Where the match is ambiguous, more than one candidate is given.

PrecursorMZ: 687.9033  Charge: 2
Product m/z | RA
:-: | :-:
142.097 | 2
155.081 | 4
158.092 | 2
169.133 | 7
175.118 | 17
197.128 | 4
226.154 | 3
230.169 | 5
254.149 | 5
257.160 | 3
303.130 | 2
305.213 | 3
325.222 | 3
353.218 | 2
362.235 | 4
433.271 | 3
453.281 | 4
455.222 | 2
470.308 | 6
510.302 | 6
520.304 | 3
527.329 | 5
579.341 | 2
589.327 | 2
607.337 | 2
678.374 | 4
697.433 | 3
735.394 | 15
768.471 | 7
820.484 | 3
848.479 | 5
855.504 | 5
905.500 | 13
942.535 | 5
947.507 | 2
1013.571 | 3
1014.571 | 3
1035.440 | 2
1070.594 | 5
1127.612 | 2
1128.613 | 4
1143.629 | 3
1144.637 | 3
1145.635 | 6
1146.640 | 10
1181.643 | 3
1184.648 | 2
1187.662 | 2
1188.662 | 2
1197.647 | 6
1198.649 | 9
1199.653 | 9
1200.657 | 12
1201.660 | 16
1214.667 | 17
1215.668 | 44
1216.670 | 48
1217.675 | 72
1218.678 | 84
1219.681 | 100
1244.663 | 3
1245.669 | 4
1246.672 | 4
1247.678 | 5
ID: [TMTpro]-GASSAGLGPVVR
ID confidence: 99%
Lower-ranked matches: none close
Calculated mass: 1373.7952 Da; Precursor error: -2.3 ppm; Bond coverage: 9 of 11; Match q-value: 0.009; Source protein: Insulin-like growth factor-binding protein 3 (IGFBP3, P17936); Protein positions: 28-39; Protein's organism: Homo sapiens; Neutral mass: 1373.792 Da
Fragment ions:
| m/z | ion |
|---|---|
| 175.118 | y1 |
| 735.394 | b6 |
| 905.500 | b8 |
| 768.471 | y8 |
| 510.302 | y5-NH3 |
| 470.308 | y4 |
| 942.535 | y10 |
| 527.329 | y5 |
| 848.479 | b7 |
| 855.504 | y9 |
| 678.374 | b5 |
| 362.235 | b1 |
| 453.281 | y4-NH3 |
| 820.484 | a7 |
| 1014.571 | y11 M+1 |
| 257.160 | y2-NH3 |
| 433.271 | b2 |
| 1013.571 | y11 |
| 520.304 | b3 |
| 305.213 | tag ion |
| 697.433 | y7 |
| 607.337 | b4 |
| 589.327 | b4-H2O |
| 158.092 | y1-NH3 |
| 579.341 | a4 |

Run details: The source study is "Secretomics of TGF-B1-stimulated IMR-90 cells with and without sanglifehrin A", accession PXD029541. Organism: Homo sapiens. Sample conditions: strain: IMR-90; material: lung fibroblast culture supernatant (secretome); method: TMT multiplexed, Orbitrap Fusion Lumos; extract: tryptic peptides. The proteins were cleaved with trypsin.